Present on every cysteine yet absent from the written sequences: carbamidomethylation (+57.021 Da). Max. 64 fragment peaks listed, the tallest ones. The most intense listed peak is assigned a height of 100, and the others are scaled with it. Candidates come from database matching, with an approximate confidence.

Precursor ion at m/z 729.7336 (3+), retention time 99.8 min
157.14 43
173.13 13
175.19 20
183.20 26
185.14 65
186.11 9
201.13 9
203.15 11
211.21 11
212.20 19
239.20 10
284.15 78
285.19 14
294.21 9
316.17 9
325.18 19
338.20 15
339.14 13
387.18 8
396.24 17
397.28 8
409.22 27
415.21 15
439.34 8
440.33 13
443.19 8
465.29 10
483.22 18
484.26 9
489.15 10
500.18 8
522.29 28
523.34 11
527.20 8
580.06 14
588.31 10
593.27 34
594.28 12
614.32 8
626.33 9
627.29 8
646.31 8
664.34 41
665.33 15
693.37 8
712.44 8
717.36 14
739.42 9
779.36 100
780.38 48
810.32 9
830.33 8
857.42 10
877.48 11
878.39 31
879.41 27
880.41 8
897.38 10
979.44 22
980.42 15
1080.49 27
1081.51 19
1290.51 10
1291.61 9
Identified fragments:
- 175.19: y1 +R
- 338.20: y2 +Y
- 409.22: y3 +A
- 522.29: y4 +I
- 593.27: y5 +A
- 664.34: y6 +A
- 779.36: y7 +D
- 878.39: y8 +V
- 979.44: y9 +T
- 1080.49: y10 +T
- 185.14: b2 +AI
- 284.15: b3 +V
- 415.21: b4 +M
- 626.33: b6 +PN
- 739.42: b7 +L
- 810.32: b8 +A
- 897.38: b9 +S
- 157.14: a2
- 387.18: a4
- 523.34: y4 iso1
- 594.28: y5 iso1
- 665.33: y6 iso1
- 780.38: y7 iso1
- 980.42: y9 iso1
- 1081.51: y10 iso1
Best candidate: AIVMPNLASPITTVDAAIAYR
How sure: almost certain, 99%
Other candidates: none found
Precursor mass error: +0.9 ppm | Intensity explained: 61% | Neutral mass: 2186.179 Da | Residues whose order the peaks leave open: A1-I2, P5-N6, P10-I11

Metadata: Material from Salmonella phage SPN3US was analysed. Sample conditions: material: cells; medium: M9CA medium with glucose. The sample was digested using trypsin. Which instrument? Orbitrap Fusion Lumos. Fragment m/z values are accurate only to about 0.5.